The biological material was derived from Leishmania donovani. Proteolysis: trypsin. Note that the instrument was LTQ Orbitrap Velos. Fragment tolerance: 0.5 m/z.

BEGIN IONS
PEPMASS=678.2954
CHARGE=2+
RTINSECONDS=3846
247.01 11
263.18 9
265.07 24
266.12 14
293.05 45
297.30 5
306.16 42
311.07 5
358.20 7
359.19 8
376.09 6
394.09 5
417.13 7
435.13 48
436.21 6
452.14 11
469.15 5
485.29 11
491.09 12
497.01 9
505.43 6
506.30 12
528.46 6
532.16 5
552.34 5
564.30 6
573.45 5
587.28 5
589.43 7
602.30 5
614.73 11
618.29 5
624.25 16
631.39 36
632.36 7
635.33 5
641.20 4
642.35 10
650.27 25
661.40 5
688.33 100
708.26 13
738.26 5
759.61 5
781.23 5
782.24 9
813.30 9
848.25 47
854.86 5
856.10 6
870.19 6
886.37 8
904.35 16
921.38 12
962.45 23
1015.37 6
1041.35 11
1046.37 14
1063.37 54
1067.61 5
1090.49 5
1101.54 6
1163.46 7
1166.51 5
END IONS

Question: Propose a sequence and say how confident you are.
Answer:
#1 YETNC[+57.0215]GPVEMR - 99%

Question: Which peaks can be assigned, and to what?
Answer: 688.33 y6+, 1063.37 y9+, 435.13 y3+, 848.25 y7+, 293.05 b2+, 306.16 y2+, 631.39 y5+, 650.27 b5-H2O+, 265.07 a2+, 962.45 y8+, 904.35 b8-NH3+, 1046.37 y9-NH3+, 708.26 b6-NH3+, 921.38 b8+, 491.09 b4-NH3+, 417.13 y3-H2O+, 632.36 y5+ isotope, 1163.46 b10-H2O+, 376.09 b3-H2O+, 436.21 y3+ isotope, 394.09 b3+

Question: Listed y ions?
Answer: y2, y3, y5, y6, y7, y8 and y9.